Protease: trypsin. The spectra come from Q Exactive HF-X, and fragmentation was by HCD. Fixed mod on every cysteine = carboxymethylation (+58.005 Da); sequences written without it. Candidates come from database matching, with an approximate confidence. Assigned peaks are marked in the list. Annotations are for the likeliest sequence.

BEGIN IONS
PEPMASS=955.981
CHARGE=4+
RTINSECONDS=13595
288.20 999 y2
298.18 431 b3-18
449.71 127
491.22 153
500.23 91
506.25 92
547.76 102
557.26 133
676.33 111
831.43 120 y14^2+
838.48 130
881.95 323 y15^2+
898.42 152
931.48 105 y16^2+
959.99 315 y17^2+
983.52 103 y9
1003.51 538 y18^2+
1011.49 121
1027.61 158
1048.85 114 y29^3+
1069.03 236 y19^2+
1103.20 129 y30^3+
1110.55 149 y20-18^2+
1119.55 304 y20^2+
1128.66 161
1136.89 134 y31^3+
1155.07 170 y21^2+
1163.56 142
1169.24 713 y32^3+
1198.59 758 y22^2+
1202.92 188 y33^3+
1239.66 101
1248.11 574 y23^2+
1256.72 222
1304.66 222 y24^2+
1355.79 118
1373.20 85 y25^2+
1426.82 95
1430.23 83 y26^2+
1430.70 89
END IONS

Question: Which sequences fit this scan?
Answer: LTTPTYGDLNHLVSATMSGVTTCLRFPGQLNADLR
ID confidence: high

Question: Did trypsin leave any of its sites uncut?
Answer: Uncut after R25; total 1.